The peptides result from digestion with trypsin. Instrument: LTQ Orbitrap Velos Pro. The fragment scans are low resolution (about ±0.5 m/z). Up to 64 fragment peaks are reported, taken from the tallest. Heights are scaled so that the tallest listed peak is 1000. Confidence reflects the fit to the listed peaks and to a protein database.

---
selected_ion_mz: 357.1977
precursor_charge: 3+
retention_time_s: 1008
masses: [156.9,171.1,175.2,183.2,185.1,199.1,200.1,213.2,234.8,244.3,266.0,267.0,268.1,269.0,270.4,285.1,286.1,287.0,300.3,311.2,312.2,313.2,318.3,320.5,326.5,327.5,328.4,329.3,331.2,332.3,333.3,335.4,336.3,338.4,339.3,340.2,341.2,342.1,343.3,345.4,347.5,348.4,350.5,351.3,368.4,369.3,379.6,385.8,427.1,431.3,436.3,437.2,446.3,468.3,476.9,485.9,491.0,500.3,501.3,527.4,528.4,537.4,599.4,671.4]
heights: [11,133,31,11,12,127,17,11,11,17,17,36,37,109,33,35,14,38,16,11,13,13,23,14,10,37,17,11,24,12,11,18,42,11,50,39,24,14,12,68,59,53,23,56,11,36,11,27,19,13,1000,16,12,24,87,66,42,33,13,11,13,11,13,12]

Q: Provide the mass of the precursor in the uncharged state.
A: 1068.571 Da, i.e. (m/z − 1.00728) × 3.

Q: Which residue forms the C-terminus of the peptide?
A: R, arginine.

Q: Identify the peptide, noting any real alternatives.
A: VVTVSSQGHR (prob. 99%)

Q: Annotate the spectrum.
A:
175.2 y(1) +R
369.3 y(3) +GH
336.3 y(6)²⁺ +SSQ
385.8 y(7)²⁺ +V
436.3 y(8)²⁺ +T
485.9 y(9)²⁺ +V
199.1 b(2) +VV
476.9 y(9)-H2O²⁺
468.3 b(5)-H2O
171.1 a(2)

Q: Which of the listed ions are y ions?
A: y1, y3, y6, y7, y8 and y9.